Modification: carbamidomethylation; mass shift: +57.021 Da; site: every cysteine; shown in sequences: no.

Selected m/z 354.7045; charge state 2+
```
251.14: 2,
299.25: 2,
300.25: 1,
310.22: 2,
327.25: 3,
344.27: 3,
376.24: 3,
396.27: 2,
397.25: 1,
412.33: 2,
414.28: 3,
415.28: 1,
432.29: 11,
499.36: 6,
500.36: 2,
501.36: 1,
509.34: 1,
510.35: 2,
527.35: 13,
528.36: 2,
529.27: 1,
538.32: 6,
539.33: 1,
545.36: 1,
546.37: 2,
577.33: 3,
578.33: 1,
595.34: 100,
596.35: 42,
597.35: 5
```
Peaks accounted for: nothing assigned
Putative peptide: unassigned
Measured neutral mass: 707.394 Da

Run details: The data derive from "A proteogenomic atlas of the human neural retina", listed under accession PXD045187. Taxonomy: Homo sapiens. Recorded for this sample: material: neural retina; clinical group: healthy (no visual impairment). Peptides were produced with chymotrypsin as the protease. Source instrument: timsTOF Pro 2. Expect fragment mass errors of up to 0.5 m/z.